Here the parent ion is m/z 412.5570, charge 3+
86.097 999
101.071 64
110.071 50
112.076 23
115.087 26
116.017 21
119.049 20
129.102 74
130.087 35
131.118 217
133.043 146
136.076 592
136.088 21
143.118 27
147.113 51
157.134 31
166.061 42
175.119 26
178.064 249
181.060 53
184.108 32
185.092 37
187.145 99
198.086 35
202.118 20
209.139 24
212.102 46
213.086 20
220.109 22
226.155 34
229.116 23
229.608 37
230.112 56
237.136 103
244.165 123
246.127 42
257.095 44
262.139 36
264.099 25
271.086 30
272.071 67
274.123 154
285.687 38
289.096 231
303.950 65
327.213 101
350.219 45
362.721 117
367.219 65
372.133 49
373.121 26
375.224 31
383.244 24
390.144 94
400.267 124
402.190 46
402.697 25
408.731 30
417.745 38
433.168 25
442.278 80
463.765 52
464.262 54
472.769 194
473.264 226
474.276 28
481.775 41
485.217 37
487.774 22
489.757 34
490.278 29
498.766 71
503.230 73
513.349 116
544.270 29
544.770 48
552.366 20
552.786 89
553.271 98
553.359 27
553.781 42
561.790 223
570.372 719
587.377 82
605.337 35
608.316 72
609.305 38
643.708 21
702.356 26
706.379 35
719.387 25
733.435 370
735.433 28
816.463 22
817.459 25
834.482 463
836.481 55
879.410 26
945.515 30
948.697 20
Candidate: IC[+57.0215]QTYGLRPK
Assignment confidence: near certain
Elemental formula: C54H90N16O15S
Calculated monoisotopic mass: 1234.6492 Da
Precursor error: -0.0 ppm
Bond coverage: 9 of 9
Protein: Alpha-actinin-3 (Actn3, O88990)
Organism: Mus musculus
Precursor neutral mass: 1234.649 Da
Order not fixed by the main ion series: none
Assigned peaks:
147.113,y1
244.165,y2
400.267,y3
513.349,y4
570.372,y5
285.687,y5^2
733.435,y6
367.219,y6^2
834.482,y7
417.745,y7^2
481.775,y8^2
561.790,y9^2
274.123,b2
503.230,b4
129.102,y1-H2O
130.087,y1-NH3
226.155,y2-H2O
383.244,y3-NH3
816.463,y7-H2O
817.459,y7-NH3
945.515,y8-NH3
472.769,y8-H2O^2
473.264,y8-NH3^2
552.786,y9-H2O^2
553.271,y9-NH3^2
485.217,b4-H2O
246.127,a2
202.118,internal QT-CO
212.102,internal QT-H2O
230.112,internal QT
289.096,internal C[+57.0215]Q
327.213,internal GLR
372.133,internal C[+57.0215]QT-H2O
390.144,internal C[+57.0215]QT
490.278,internal YGLR
86.097,imm(L/I)
101.071,imm(Q)
133.043,imm(C(cam))
136.076,imm(Y)

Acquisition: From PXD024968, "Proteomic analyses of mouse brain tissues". Organism(s): Mus musculus. Proteins were proteolysed with trypsin. Fragmentation was carried out by HCD, with Q Exactive HF as the instrument.